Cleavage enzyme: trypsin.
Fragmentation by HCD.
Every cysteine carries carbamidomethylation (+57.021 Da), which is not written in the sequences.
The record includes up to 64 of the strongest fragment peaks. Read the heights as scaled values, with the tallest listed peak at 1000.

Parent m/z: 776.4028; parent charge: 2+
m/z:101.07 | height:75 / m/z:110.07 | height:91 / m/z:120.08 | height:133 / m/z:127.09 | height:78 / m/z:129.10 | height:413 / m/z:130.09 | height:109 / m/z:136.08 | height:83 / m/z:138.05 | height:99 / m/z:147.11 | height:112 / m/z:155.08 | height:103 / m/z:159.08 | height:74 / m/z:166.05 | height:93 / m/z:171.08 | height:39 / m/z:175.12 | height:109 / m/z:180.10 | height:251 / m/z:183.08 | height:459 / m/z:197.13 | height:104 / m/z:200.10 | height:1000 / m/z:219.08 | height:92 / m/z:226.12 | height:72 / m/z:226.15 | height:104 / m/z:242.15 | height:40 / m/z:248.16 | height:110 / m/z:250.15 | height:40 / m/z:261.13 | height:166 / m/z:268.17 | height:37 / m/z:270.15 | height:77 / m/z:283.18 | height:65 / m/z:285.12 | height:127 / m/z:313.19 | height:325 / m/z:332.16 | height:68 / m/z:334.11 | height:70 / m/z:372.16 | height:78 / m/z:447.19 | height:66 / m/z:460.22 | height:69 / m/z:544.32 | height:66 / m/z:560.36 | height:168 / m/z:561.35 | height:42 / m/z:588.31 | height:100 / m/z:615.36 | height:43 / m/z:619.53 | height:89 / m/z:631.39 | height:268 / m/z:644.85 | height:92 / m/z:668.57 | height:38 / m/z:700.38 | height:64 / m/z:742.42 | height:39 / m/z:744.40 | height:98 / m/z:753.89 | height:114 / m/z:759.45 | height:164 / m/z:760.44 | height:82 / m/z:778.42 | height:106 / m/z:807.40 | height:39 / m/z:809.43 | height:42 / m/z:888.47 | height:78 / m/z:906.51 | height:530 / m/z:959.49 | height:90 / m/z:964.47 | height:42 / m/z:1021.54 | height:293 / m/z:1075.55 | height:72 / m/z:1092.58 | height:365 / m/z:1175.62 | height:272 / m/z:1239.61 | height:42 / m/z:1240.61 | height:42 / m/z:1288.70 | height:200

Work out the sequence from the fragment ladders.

At charge 2+, a precursor m/z of 776.4028 gives a neutral mass of 1550.791 Da.

y ions read from the C-terminal end; the starting point is water plus a proton (19.018):
y1 147.11: +128.09 = K
y2 248.16: +101.05 = T
y ion 560.36: +312.20 = possibly R + R
y ion 631.39: +71.03 = A
y ion 759.45: +128.06 = Q
y ion 906.51: +147.06 = F
y ion 1021.54: +115.03 = D
y ion 1092.58: +71.04 = A
y ion 1239.61: +147.03 = M(+15.99)
Subtracting the last y ion from MH+: 312.19 = possibly R + R

The b ladder begins at 1.007 (a proton) and is read from the N-terminus:
b2 200.10: +199.09 = a gap that could be A + Q
b3 313.19: +113.09 = L/I
b4 460.22: +147.03 = M(+15.99)

These steps get as far as <199.09>LM[Oxidation]ADFQA<312.20>TK, leaving the gaps open. L is written for L/I.

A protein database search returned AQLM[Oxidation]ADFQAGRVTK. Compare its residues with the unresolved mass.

199.09 = AQ (calculated 199.096)
312.20 = GRV (calculated 312.191)
The peptide's calculated mass is 1550.788 Da.

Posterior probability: 99%
Fragment assignments: 147.11 y1 +K; 248.16 y2 +T; 560.36 y5 +GRV; 631.39 y6 +A; 759.45 y7 +Q; 906.51 y8 +F; 1021.54 y9 +D; 1092.58 y10 +A; 1239.61 y11 +M[Oxidation]; 200.10 b2 +AQ; 313.19 b3 +L; 460.22 b4 +M[Oxidation]; 129.10 y1-H2O; 130.09 y1-NH3; 742.42 y7-NH3; 1075.55 y10-NH3; 1175.62 y11-CH4SO; 1288.70 y12-CH4SO; 183.08 b2-NH3; 744.40 parent-CH4SO^2+; 219.08 int M[Oxidation]A; 242.15 int QL; 261.13 int LM[Oxidation]; 332.16 int LM[Oxidation]A; 334.11 int M[Oxidation]AD; 447.19 int LM[Oxidation]AD; 101.07 immonium Q; 120.08 immonium F; 1240.61 y11 isotope